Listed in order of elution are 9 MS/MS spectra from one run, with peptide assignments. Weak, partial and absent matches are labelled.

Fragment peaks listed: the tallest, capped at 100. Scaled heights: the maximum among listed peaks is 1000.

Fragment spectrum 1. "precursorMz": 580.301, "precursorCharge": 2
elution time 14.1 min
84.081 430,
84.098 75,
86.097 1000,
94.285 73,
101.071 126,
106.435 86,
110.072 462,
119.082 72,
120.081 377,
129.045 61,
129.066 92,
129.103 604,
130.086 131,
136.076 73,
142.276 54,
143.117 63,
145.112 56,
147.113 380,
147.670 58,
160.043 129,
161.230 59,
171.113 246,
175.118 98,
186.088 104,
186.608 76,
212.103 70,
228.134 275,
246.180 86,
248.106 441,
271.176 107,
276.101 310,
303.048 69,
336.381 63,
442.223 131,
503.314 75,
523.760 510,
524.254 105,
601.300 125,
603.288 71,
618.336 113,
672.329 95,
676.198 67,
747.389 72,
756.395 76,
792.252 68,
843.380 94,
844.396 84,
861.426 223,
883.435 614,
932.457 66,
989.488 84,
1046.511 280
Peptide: no reliable match

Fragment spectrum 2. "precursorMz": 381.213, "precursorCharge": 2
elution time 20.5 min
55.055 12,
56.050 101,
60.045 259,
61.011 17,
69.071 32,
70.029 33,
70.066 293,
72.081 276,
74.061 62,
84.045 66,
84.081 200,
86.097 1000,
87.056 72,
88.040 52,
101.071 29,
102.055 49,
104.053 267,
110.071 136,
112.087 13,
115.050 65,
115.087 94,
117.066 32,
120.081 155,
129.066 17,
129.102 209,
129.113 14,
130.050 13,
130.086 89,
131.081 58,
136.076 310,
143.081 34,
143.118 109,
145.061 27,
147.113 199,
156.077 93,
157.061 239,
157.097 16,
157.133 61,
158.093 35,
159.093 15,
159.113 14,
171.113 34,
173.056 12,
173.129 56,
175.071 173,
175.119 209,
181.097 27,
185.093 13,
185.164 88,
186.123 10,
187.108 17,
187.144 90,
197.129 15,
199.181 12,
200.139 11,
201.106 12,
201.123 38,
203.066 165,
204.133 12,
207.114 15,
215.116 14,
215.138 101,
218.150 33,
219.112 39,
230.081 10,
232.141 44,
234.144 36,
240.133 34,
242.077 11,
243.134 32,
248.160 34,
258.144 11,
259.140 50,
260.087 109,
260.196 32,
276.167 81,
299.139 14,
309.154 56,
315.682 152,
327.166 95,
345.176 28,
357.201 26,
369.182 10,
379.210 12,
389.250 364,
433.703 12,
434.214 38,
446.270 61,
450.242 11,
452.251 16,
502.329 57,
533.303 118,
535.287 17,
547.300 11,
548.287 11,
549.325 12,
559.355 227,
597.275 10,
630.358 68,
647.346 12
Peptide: SDGIITR
Est. probability: 98%
Bonds covered: 5 of 6 | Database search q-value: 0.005
Assigned peaks: a1 = 60.05, immonium T = 74.06, immonium L/I = 86.10, immonium D = 88.04, immonium R-17 = 112.09, immonium R = 129.11, y1-17 = 158.09, a2 = 175.07, y1 = 175.12, b2 = 203.07, b3-18 = 242.08, y2-17 = 259.14, b3 = 260.09, y2 = 276.17, y3 = 389.25, y4 = 502.33, y5 = 559.36

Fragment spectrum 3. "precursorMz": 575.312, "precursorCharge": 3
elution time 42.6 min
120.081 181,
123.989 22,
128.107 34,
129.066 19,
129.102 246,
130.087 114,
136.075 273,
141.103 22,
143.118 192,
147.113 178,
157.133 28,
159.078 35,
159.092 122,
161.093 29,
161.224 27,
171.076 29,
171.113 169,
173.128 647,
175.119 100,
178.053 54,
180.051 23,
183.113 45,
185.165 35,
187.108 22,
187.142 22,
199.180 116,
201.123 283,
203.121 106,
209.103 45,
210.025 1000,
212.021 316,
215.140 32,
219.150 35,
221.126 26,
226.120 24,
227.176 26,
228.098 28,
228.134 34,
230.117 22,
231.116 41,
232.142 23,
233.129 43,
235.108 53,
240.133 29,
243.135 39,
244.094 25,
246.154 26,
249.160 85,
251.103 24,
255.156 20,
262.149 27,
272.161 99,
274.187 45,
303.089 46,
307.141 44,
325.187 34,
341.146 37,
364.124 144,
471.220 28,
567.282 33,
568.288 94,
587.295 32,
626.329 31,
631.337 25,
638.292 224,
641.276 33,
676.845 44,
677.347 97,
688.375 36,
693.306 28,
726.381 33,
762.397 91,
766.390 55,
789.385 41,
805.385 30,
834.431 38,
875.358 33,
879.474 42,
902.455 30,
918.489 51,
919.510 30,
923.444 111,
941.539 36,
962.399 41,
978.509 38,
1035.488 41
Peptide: TVAVTGSEVLKPAYC[Carbamidomethyl]K isolated at M+1
Est. probability: 99%
Bonds covered: 9 of 15 | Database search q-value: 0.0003
Assigned peaks: y1-18 = 129.10, y1-17 = 130.09, immonium Y = 136.08, y1 = 147.11, a2 = 173.13, b2-18 = 183.11, b2 = 201.12, b3 = 272.16, y2 = 307.14, y11(2+) = 626.33, y5 = 638.29, y12(2+) = 676.85, y12(2+)+i = 677.35, y13(2+) = 726.38, y6 = 766.39, y7 = 879.47

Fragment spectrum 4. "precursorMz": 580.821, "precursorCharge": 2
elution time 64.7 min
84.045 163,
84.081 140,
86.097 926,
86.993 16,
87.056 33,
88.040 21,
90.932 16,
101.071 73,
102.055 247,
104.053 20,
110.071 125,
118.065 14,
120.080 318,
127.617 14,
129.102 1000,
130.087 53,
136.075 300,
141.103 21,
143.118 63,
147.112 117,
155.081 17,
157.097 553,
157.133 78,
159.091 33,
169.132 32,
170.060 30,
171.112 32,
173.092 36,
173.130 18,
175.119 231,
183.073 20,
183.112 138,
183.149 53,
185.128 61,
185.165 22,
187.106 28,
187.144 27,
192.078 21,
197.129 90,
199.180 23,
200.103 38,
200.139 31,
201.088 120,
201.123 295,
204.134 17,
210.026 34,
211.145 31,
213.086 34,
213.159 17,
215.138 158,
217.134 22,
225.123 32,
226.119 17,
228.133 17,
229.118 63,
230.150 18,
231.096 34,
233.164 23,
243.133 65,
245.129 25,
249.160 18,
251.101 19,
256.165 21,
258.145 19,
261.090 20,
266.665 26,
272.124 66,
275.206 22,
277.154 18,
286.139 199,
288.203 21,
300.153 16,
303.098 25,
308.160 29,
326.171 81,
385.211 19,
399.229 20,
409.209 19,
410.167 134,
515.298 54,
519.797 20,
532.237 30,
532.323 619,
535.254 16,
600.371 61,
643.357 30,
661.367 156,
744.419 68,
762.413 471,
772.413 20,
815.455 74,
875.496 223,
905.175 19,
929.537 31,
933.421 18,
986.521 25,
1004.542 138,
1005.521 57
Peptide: no confident match

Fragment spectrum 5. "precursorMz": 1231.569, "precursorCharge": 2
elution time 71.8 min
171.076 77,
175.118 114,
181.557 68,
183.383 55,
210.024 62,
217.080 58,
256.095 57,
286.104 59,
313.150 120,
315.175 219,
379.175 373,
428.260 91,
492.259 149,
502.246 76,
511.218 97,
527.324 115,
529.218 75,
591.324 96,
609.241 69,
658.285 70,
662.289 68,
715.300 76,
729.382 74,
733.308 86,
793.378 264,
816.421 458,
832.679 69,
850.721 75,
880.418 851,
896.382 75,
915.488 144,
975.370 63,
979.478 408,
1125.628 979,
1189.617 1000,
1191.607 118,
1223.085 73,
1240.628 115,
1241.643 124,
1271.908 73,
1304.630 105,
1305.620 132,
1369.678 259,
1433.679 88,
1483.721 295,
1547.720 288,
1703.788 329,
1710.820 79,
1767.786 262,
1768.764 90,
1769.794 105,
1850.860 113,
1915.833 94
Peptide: AATSESFGYNEDPIVSSDVIGM[Oxidation]R isolated at M+1
Est. probability: 99%
Bonds covered: 13 of 22 | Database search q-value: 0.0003
Assigned peaks: y1 = 175.12, internal SE = 217.08, b4-18 = 313.15, y3-64 = 315.18, y3 = 379.18, y4-64 = 428.26, y4 = 492.26, y5-64 = 527.32, b6-18 = 529.22, y5 = 591.32, y7-64 = 729.38, b8-18 = 733.31, y7 = 793.38, y8-64 = 816.42, y8 = 880.42, b9-18 = 896.38, y9-64 = 915.49, y9 = 979.48, y11 = 1189.62, y12 = 1304.63, y13-64 = 1369.68, y13 = 1433.68, y14-64 = 1483.72, y14 = 1547.72, y15 = 1710.82, y16 = 1767.79

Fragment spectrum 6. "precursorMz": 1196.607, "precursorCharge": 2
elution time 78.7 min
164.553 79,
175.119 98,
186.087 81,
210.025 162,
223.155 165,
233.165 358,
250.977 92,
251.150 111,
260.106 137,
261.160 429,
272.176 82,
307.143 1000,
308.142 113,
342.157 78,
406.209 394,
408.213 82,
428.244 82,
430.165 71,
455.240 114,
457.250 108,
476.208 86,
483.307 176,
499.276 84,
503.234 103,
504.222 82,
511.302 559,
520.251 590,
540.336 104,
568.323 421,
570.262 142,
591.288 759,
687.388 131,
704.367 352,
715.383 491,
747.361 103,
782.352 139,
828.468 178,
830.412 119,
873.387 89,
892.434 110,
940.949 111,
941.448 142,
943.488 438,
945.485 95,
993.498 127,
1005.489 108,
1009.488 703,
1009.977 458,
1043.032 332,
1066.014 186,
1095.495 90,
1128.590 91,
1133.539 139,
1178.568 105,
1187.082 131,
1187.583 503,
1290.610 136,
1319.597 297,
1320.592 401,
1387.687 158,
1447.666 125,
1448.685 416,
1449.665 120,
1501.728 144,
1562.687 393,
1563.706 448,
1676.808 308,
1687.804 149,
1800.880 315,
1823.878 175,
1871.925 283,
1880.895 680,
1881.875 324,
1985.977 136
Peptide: FIIHGFIDKGEEN[Deamidated]WLANVC[Carbamidomethyl]K isolated at M+1
Est. probability: 90%
Bonds covered: 15 of 19
Assigned peaks: internal AN = 186.09, internal IH-28 = 223.16, a2 = 233.17, internal IH = 251.15, internal VC[Carbamidomethyl] = 260.11, b2 = 261.16, y2 = 307.14, internal HGF = 342.16, y3 = 406.21, internal IHGF = 455.24, a4 = 483.31, y4-17 = 503.23, b4 = 511.30, y4 = 520.25, b5 = 568.32, y5 = 591.29, y6 = 704.37, b6 = 715.38, y13(2+) = 782.35, b7 = 828.47, b15-17(2+) = 892.43, y16(2+) = 940.95, y16(2+)+i = 941.45, b8 = 943.49, b17(2+) = 993.50, y8 = 1005.49, y17(2+) = 1009.49, b18(2+) = 1043.03, y18(2+) = 1066.01, p-18(2+) = 1187.08, p-17(2+) = 1187.58, y11 = 1320.59, y12 = 1448.69, b13 = 1501.73, y13 = 1563.71, y14 = 1676.81, b14 = 1687.80, b15 = 1800.88, y15 = 1823.88, b16 = 1871.93, y16 = 1880.90, b17 = 1985.98

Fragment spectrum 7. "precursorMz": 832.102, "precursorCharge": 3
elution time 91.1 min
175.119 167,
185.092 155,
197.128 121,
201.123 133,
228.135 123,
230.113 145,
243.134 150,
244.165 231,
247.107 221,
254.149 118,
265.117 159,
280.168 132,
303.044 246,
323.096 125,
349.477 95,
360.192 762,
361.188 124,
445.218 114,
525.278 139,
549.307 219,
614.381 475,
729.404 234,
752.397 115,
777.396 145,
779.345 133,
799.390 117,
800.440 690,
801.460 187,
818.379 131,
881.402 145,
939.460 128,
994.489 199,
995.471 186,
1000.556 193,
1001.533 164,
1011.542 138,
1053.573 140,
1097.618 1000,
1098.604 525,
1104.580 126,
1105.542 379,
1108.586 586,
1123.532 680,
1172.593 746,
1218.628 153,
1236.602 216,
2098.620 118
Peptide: EGILEAHMLEIC[Carbamidomethyl]PSIADGPISIK isolated at M+1
Est. probability: 90%
Bonds covered: 9 of 22 | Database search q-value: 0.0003
Assigned peaks: y11(2+) = 549.31, y6 = 614.38, y7 = 729.40, y8 = 800.44, b8 = 881.40, b9 = 994.49, y10 = 1000.56, y11 = 1097.62, b10 = 1123.53, b11 = 1236.60

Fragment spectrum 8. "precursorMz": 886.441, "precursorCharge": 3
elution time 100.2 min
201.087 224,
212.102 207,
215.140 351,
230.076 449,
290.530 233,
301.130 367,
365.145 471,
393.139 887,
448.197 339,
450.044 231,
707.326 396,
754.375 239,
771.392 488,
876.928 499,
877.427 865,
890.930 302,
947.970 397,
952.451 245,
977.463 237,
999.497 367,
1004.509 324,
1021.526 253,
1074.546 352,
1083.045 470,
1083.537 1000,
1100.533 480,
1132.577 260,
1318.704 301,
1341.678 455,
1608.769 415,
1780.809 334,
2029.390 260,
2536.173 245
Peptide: DGGYVGTLITADSTKEDIINMMVGR isolated at M+1
Est. probability: 90%
Bonds covered: 6 of 24
Assigned peaks: b3 = 230.08, a4 = 365.15, b4 = 393.14, y6 = 707.33, y16(2+) = 890.93, y20(2+) = 1083.05, y20(2+)+i = 1083.54, y21(2+) = 1132.58, b16 = 1608.77

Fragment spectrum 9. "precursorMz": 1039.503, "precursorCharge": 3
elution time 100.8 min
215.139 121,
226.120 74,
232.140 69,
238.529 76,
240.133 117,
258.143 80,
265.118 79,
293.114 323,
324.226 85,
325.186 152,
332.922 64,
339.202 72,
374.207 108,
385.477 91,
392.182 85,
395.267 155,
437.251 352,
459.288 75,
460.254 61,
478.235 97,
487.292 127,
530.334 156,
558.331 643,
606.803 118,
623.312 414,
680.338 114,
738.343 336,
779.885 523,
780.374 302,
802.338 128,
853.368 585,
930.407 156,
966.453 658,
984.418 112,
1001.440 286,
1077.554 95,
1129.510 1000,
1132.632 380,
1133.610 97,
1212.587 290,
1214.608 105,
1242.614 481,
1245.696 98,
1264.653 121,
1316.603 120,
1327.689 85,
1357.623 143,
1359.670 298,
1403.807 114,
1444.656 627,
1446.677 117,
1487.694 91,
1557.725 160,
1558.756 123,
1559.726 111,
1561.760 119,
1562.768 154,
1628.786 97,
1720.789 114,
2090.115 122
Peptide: YPLLAPGNSGQNFQAISDIYIDDADYVR isolated at M+1
Est. probability: 98%
Bonds covered: 16 of 27 | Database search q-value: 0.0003
Assigned peaks: internal APG = 226.12, internal PLL = 324.23, internal LAPG = 339.20, b3 = 374.21, internal DIY = 392.18, internal PLLA = 395.27, y3 = 437.25, internal FQAI = 460.25, b4 = 487.29, a5 = 530.33, b5 = 558.33, y5 = 623.31, y6 = 738.34, y7 = 853.37, y8 = 966.45, y9 = 1129.51, b12 = 1212.59, y10 = 1242.61, y11 = 1357.62, b13 = 1359.67, y12 = 1444.66, y13 = 1557.73, b15 = 1558.76, y14 = 1628.79

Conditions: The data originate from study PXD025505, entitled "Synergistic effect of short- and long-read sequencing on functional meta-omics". Sample conditions: organism: human gut metagenome; material: feces; clinical group: healthy; extract: protein fraction from sequential DNA/RNA/protein extraction, in-gel tryptic digest. Enzyme: trypsin. Instrument of acquisition: Q Exactive HF.